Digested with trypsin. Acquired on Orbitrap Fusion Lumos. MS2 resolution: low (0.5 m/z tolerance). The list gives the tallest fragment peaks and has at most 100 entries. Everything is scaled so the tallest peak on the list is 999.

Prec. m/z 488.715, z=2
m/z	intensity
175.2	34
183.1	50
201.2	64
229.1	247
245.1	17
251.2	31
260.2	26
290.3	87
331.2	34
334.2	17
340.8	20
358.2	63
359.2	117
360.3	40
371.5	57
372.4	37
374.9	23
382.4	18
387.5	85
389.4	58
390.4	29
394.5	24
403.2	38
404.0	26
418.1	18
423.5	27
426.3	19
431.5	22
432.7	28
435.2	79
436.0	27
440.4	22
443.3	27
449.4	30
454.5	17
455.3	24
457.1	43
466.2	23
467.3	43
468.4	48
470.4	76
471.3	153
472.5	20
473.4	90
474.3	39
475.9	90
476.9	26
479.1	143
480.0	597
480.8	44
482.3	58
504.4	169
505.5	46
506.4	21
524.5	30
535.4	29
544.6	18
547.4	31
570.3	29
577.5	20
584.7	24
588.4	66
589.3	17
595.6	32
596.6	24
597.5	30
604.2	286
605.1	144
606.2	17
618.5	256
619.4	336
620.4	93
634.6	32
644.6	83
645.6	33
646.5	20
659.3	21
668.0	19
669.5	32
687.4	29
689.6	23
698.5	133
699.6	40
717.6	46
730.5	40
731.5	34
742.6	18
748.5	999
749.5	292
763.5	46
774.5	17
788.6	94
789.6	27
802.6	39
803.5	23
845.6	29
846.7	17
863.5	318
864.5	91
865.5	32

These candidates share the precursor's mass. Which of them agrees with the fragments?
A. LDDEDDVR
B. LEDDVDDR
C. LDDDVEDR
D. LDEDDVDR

D
Per candidate, the matched b and y ions number 10 for A, 9 for B, 8 for C and 14 for D.

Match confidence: 99%
Identified fragments: 175.2 = y1+; 201.2 = a2+; 229.1 = b2+; 290.3 = y2+; 358.2 = b3+; 389.4 = y3+; 455.3 = b4-H2O+; 473.4 = b4+; 480.0 = p-H2O++; 504.4 = y4+; 505.5 = y4+ M+1; 570.3 = b5-H2O+; 588.4 = b5+; 589.3 = b5+ M+1; 619.4 = y5+; 620.4 = y5+ M+1; 687.4 = b6+; 748.5 = y6+; 749.5 = y6+ M+1; 863.5 = y7+; 864.5 = y7+ M+1